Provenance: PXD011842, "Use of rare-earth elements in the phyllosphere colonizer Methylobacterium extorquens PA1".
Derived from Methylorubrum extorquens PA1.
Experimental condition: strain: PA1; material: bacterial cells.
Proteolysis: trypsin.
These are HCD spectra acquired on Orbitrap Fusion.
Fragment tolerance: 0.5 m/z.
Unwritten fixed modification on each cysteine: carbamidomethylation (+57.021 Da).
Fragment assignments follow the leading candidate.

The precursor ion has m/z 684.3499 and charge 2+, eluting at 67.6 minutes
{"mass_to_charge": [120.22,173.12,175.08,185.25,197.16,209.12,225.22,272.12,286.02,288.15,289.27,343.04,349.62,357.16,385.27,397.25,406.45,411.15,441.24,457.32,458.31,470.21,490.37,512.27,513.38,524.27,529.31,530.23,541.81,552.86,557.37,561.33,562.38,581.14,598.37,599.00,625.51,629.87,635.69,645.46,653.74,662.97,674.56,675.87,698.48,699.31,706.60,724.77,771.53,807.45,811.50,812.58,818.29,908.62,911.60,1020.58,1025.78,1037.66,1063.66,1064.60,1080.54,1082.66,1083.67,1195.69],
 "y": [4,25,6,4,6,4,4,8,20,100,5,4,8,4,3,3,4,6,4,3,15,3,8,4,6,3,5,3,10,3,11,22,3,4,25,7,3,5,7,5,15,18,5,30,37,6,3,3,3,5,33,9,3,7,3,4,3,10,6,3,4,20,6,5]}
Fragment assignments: b1 173.12; y1 175.08; b2 286.02; y2 288.15; y3-H2O 385.27; y7++ 406.45; b4 458.31; y4 490.37; y9++ 513.38; a5 529.31; y10++ 541.81; b5 557.37; y5 561.33; y5 isotope 562.38; y11++ 598.37; y6 698.48; y6 isotope 699.31; b7 807.45; y7 811.50; y7 isotope 812.58; b10 1080.54; y10 1082.66; y10 isotope 1083.67; y11 1195.69
Peptide call: (carb)-EIGDVIHASDLR
Estimated probability: 90%
Monoisotopic mass: 1366.6841 Da; Mass error: +0.8 ppm; Backbone bonds with an ion: 10 of 11; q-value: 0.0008; Taxon: Methylorubrum extorquens; Observed mass: 1366.685 Da; Order not fixed by the main ion series: S9-D10